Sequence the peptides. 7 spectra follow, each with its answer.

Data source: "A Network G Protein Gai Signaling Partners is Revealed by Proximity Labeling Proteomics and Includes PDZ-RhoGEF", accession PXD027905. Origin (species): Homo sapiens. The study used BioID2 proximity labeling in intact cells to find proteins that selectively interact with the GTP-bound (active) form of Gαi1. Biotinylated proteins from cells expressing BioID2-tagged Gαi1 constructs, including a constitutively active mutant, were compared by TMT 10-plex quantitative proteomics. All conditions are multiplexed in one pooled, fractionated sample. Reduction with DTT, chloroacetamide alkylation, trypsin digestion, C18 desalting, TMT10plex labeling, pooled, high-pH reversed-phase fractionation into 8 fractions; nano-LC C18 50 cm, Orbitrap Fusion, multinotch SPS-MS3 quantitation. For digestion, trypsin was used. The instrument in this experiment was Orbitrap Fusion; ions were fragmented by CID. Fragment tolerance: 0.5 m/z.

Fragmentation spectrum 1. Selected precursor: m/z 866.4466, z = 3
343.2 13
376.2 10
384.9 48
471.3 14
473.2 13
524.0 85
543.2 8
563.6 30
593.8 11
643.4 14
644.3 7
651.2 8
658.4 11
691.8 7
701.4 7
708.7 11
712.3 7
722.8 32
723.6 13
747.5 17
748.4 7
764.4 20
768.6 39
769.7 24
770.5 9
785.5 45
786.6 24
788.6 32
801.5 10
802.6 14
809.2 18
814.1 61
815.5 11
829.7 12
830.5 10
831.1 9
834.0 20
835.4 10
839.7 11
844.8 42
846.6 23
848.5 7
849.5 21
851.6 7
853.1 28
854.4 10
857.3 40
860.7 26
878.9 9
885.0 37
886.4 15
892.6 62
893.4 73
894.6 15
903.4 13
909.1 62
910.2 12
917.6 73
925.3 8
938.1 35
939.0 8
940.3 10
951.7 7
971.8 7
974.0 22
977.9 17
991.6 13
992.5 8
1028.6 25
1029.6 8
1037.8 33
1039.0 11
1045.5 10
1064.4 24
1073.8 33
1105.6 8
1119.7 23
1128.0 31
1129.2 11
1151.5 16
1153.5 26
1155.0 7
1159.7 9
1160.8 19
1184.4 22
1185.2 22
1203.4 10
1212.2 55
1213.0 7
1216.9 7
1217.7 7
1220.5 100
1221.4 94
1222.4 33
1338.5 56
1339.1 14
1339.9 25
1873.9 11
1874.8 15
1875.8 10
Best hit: [TMT6plex]-LQATGEK[TMT6plex]EEMEELQAYNR
Estimated confidence: 99%
Elemental formula: C105[13C]8H183N27[15N]2O38S
Protein match: Adenylate cyclase type 6 (ADCY6, O43306)
Peak assignments: 893.4: y7+ | 917.6: b12++ | 1212.2: b17++ | 885.0: y12++ | 1073.8: b15++ | 1037.8: b14++ | 788.6: b10++ | 722.8: b9++ | 1128.0: y17++ | 853.1: b11++ | 860.7: prec-H2O+++ | 1153.5: y9+ | 1028.6: y15++ | 1064.4: y16++ or b15-H2O++ | 974.0: b13++ | 764.4: y6+ | 977.9: y14++ | 894.6: y7+ 13C | 471.3: b2+ | 643.4: b4+ | 343.2: b1+ | 658.4: b8++ | 593.8: b7++ | 651.2: y5+ | 1155.0: b16++ | 644.3: b4+ 13C

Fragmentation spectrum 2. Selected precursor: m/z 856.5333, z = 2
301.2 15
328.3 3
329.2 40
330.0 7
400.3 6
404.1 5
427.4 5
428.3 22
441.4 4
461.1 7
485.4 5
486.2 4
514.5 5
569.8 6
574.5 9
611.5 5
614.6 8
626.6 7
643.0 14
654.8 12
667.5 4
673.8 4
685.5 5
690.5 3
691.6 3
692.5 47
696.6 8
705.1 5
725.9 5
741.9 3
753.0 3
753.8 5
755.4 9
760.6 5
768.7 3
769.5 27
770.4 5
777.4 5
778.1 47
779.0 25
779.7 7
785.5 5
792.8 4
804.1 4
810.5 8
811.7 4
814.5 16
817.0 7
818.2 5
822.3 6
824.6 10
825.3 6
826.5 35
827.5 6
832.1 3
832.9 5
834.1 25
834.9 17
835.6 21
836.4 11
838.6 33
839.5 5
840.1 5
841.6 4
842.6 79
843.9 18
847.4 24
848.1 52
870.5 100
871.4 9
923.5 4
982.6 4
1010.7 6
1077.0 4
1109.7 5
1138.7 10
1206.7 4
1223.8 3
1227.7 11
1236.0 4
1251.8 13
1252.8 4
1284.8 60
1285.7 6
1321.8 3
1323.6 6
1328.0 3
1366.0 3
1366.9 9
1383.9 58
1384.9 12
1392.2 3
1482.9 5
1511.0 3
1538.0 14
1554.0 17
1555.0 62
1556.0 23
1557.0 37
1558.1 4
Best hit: [TMT6plex]-VVGK[TMT6plex]PAQLGTQR
Estimated confidence: 99%
Elemental formula: C70[13C]8H136N20[15N]2O20
Protein match: 182 kDa tankyrase-1-binding protein (TNKS1BP1, Q9C0C2)
Peak assignments: 870.5: y8+ | 842.6: b4+ | 1284.8: y10+ | 1383.9: y11+ | 692.5: y11++ | 329.2: b1+ | 769.5: b11++ | 847.4: prec-H2O++ | 428.3: b2+ | 814.5: a4+ | 301.2: a1+ | 643.0: y10++ | 1538.0: b11+ | 1251.8: b8+ | 1384.9: y11+ 13C | 1227.7: y9+ | 824.6: b4-H2O+ | 1138.7: b7+ | 755.4: y7-H2O+ | 871.4: y8+ 13C | 1366.9: y11-NH3+ | 574.5: y5+ | 461.1: y4+ | 400.3: a2+ | 1285.7: y10+ 13C | 1010.7: b6+ | 404.1: y3+ | 485.4: b3+ | 1252.8: b8+ 13C

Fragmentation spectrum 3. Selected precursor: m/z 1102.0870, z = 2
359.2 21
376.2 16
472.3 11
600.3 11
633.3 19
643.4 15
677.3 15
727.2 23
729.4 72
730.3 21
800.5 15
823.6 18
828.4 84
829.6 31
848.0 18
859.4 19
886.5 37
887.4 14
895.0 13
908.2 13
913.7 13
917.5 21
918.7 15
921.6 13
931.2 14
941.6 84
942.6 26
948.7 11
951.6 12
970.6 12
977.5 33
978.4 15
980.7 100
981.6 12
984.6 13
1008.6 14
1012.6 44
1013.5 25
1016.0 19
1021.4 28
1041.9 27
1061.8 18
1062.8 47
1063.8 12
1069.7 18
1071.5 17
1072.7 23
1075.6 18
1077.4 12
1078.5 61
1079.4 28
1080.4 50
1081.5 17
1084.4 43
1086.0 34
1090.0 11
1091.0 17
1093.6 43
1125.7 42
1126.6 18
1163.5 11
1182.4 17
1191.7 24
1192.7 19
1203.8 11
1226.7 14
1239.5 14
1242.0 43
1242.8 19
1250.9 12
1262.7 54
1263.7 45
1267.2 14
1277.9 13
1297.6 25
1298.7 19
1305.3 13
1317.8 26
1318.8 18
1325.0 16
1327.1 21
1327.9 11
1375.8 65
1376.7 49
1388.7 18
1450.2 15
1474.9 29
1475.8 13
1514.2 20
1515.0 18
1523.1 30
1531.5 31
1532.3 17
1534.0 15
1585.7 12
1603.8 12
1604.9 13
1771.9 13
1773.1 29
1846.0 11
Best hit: [TMT6plex]-ELQEVIALTSQELEESR
Estimated confidence: 99%
Elemental formula: C91[13C]4H160N23[15N]O35
Protein match: Golgin subfamily A member 3 (GOLGA3, Q08378)
Peak assignments: 828.4: b5+ | 941.6: b6+ | 729.4: b4+ | 1375.8: y12+ | 1078.5: y9+ | 1262.7: y11+ | 1376.7: y12+ 13C | 1263.7: y11+ 13C | 1012.6: b7+ | 1125.7: b8+ | 977.5: y8+ | 829.6: b5+ 13C | 1474.9: y13+ | 1079.4: y9+ 13C | 942.6: b6+ 13C | 1013.5: b7+ 13C | 1191.7: y10+ | 730.3: b4+ 13C | 359.2: b1+ | 633.3: y5+ | 1192.7: y10+ 13C | 1126.6: b8+ 13C | 800.5: a5+ | 978.4: y8+ 13C | 1226.7: b9+ | 1475.8: y13+ 13C | 1604.9: y14+ 13C | 984.6: a7+ | 913.7: a6+ | 1603.8: y14+ | 472.3: b2+ | 600.3: b3+

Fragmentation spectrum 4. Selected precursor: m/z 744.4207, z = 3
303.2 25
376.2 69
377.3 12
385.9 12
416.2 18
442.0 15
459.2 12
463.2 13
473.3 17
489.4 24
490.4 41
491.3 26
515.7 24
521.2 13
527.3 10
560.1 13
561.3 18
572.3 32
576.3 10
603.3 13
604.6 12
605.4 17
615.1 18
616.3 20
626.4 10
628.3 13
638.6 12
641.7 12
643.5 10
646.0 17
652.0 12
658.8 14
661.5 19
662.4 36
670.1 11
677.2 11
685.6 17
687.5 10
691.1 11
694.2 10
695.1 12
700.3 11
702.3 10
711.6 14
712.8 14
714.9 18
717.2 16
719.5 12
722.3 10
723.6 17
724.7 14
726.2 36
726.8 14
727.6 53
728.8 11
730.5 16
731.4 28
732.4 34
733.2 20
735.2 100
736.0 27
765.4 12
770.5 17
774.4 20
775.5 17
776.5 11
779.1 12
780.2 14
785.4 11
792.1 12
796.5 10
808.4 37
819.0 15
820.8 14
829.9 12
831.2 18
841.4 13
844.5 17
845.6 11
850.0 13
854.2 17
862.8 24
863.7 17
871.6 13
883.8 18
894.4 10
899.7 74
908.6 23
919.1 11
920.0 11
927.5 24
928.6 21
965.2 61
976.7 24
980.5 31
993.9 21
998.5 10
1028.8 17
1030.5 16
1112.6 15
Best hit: [TMT6plex]-ASTPAILFLDEIDSILGAR
Estimated confidence: 90%
Elemental formula: C98[13C]4H168N23[15N]O31
Protein match: ATPase family gene 2 protein homolog B (AFG2B, Q9BVQ7)
Peak assignments: 899.7: b15-H2O++ | 965.2: b16++ | 808.4: b13++ | 572.3: b9++ | 731.4: y7+ or y13++ | 303.2: y3+ | 489.4: b3+ | 908.6: b15++ | 616.3: y6+ | 416.2: y4+ | 844.5: y8+ | 770.5: b6+ | 845.6: y8+ 13C

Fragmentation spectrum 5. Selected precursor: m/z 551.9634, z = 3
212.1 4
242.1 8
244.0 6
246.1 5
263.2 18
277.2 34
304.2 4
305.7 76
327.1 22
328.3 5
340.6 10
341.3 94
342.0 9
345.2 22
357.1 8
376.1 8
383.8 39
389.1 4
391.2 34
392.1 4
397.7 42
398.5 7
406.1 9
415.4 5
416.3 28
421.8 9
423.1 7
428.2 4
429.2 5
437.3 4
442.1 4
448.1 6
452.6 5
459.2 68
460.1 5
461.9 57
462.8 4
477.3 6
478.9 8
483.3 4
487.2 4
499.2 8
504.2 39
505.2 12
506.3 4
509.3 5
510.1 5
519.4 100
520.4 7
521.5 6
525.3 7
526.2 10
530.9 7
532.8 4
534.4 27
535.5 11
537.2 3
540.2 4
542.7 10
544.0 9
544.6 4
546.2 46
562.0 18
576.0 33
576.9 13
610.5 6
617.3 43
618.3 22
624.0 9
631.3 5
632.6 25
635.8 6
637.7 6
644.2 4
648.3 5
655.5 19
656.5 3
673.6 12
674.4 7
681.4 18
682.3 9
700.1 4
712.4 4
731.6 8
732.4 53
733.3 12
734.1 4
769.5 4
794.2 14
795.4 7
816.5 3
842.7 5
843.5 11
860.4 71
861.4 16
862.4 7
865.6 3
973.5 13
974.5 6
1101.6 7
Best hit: [TMT6plex]-DAHGAIQDLLSER
Estimated confidence: 99%
Elemental formula: C67[13C]4H117N20[15N]O24
Protein match: Golgin-45 (BLZF1, Q9H2G9)
Peak assignments: 519.4: b8++ | 341.3: b5++ | 305.7: b4++ | 860.4: y7+ | 461.9: b7++ | 732.4: y6+ | 546.2: prec-H2O+++ | 617.3: y5+ | 397.7: b6++ | 504.2: y4+ | 277.2: b3++ | 391.2: y3+ | 576.0: b9++ | 416.3: b2+ | 632.6: b10++ | 618.3: y5+ 13C | 345.2: b1+ | 655.5: y12++ | 681.4: b5+ | 861.4: y7+ 13C | 973.5: y8+ | 733.3: y6+ 13C | 505.2: y4+ 13C | 843.5: y7-NH3+ | 421.8: y7-H2O++ | 682.3: b5+ 13C | 731.6: b12-H2O++ | 1101.6: y10+ | 525.3: a3+ | 974.5: y8+ 13C | 392.1: y3+ 13C | 304.2: y2+

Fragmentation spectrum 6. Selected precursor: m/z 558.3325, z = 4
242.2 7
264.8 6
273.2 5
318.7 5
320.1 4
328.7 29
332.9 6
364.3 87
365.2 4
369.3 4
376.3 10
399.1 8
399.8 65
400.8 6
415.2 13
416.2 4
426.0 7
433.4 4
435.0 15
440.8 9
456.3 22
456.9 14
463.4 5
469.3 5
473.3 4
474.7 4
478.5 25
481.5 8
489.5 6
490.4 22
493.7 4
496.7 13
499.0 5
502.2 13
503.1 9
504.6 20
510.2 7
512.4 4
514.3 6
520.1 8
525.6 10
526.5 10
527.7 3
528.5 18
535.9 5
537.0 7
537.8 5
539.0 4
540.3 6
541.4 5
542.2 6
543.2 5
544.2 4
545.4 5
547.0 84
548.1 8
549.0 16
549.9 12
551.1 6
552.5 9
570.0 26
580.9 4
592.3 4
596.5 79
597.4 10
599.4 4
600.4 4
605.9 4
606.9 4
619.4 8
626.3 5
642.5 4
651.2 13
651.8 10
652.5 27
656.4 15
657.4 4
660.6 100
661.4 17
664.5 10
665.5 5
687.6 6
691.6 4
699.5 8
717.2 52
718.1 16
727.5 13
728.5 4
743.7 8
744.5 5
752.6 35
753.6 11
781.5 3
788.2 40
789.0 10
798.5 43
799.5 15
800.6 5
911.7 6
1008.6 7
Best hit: [TMT6plex]-ANLQAALQVLELHHSK[TMT6plex]
Estimated confidence: 99%
Elemental formula: C94[13C]8H170N26[15N]2O27
Protein match: Vam6/Vps39-like protein (VPS39, Q96JC1)
Peak assignments: 660.6: y9++ | 364.3: b5++ | 547.0: y7++ | 596.5: y8++ | 399.8: b6++ | 717.2: y10++ | 798.5: b6+ | 788.2: y12++ | 752.6: y11++ | 570.0: b9++ | 478.5: y10+++ | 490.4: y6++ | 528.5: b3+ | 656.4: b4+ | 799.5: b6+ 13C | 502.2: y11+++ | 415.2: b2+ | 727.5: b5+ | 376.3: y1+ | 440.8: y9+++ | 619.4: b15+++ | 911.7: b7+ | 273.2: a1+ | 463.4: y2+ | 728.5: b5+ 13C | 657.4: b4+ 13C | 416.2: b2+ 13C

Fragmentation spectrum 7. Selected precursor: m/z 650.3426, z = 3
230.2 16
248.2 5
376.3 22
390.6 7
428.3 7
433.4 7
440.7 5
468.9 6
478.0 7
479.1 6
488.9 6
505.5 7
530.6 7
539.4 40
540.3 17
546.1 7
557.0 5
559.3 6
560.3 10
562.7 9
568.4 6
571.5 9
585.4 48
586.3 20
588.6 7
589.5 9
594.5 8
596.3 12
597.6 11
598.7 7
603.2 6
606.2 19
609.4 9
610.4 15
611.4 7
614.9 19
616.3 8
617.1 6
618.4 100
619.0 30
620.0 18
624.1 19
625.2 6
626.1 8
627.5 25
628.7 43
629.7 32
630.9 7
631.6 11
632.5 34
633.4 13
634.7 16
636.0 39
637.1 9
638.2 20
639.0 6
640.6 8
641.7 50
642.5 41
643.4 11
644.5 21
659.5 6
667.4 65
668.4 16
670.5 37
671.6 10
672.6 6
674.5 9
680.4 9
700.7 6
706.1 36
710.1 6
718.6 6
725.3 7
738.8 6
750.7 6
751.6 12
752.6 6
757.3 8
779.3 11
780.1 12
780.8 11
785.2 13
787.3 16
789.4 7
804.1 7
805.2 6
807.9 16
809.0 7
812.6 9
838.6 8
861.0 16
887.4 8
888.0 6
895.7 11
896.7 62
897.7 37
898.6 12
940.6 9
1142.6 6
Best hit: [TMT6plex]-RFC[Carbamidomethyl]NTTC[Carbamidomethyl]LGAYK[TMT6plex]
Estimated confidence: 99%
Elemental formula: C79[13C]8H139N21[15N]2O23S2
Protein match: Zinc finger MYM-type protein 3 (ZMYM3, Q14202)
Peak assignments: 667.4: y4+ | 641.7: b8++ | 585.4: b7++ | 628.7: y9++ | 539.4: y2+ | 670.5: b9++ | 706.1: b10++ | 376.3: y1+ | 644.5: prec-H2O+++ | 540.3: y2+ 13C | 787.3: b11++ | 668.4: y4+ 13C | 610.4: y3+ | 940.6: y6+ | 789.4: b4-H2O+ | 611.4: y3+ 13C | 1142.6: y8+